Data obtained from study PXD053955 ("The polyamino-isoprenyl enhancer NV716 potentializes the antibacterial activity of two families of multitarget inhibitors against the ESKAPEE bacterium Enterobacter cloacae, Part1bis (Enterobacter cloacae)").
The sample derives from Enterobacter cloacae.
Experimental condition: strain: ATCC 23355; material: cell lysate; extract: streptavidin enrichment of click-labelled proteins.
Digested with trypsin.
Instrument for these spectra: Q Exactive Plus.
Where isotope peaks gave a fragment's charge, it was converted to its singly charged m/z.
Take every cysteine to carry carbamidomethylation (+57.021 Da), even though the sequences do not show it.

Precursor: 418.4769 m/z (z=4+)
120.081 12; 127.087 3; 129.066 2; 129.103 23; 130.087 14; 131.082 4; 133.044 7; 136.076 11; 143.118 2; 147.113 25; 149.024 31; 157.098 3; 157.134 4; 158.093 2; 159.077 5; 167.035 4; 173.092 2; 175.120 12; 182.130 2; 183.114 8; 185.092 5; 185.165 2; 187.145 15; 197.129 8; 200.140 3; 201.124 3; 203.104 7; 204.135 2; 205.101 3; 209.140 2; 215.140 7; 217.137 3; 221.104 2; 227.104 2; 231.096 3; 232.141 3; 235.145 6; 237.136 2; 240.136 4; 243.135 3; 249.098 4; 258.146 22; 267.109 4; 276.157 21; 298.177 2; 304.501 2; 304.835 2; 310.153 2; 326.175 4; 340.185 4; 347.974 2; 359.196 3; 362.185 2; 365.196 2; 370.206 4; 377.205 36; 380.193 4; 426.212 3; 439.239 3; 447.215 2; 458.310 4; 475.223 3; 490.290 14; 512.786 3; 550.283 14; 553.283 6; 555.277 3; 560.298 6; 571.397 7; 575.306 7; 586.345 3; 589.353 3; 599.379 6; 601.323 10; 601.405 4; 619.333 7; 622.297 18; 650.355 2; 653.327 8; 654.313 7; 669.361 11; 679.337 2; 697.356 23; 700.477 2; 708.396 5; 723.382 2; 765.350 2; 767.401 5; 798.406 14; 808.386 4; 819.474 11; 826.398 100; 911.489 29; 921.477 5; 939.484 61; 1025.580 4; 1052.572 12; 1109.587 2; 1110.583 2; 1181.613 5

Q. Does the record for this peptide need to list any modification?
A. No modifications to list.

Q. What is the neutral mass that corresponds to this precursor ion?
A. 1669.878 Da [(m/z − 1.00728) × 4].

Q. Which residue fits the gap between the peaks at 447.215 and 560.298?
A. Subtraction gives 113.083, which matches the residue mass of leucine or isoleucine (L/I) (113.084).

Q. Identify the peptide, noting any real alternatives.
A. ATHHIHEIIEITEK - 0.99

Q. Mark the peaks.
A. {"129.103": "y(1)-H2O", "130.087": "y(1)-NH3", "147.113": "y(1)", "173.092": "b(2)", "187.145": "internal IT-CO", "197.129": "internal IT-H2O", "203.104": "internal TE-CO", "215.140": "internal IT", "231.096": "internal TE", "237.136": "y(4)-NH3 2+", "243.135": "internal EI", "249.098": "internal HE-H2O", "258.146": "y(2)-H2O", "267.109": "internal HE", "276.157": "y(2)", "310.153": "b(3)", "359.196": "y(3)-H2O", "362.185": "internal IHE-H2O", "377.205": "y(3)", "380.193": "internal IHE", "447.215": "b(4)", "490.290": "y(4)", "560.298": "b(5)", "601.323": "y(5)-H2O", "619.333": "y(5)", "669.361": "a(6)", "697.356": "b(6)", "798.406": "a(7)", "808.386": "b(7)-H2O", "826.398": "b(7)", "911.489": "a(8)", "921.477": "b(8)-H2O", "939.484": "b(8)", "1052.572": "b(9)", "1181.613": "b(10)"}

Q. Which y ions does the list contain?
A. y1, y2, y3, y4 and y5.